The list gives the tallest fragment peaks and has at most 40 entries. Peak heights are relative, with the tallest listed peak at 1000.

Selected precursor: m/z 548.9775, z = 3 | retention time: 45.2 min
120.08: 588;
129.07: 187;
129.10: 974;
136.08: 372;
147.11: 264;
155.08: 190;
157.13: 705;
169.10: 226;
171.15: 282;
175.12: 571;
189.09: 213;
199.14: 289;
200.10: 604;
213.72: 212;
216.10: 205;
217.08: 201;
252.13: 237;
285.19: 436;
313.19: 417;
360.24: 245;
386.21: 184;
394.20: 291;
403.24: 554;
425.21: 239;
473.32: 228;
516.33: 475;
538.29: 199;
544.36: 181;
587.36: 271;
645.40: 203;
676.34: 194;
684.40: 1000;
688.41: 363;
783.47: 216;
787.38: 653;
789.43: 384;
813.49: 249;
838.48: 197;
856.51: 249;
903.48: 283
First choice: AKFNTNLPATAIGK[Carbamyl]R, 90%
Mods: carbamylation on K14; Chemical formula: C72H121N23O21; Monoisotopic mass: 1643.9107 Da; Share of listed intensity explained: 29%; Cleavages seen: 7 of 14; Neutral mass: 1643.911 Da; Residues the ladder does not order: A1-N6, P8-A9, G13-K14
Assignments: y1 = 175.12; y3 = 403.24; y4 = 516.33; y5 = 587.36; y6 = 688.41; y8 = 856.51; b6 = 676.34; b7 = 789.43; y3-NH3 = 386.21; y8-H2O = 838.48; immonium F = 120.08

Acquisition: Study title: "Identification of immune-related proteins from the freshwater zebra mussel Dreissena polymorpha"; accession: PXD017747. Sample: Dreissena polymorpha. Enzyme used for proteolysis: trypsin. Run on Q Exactive HF.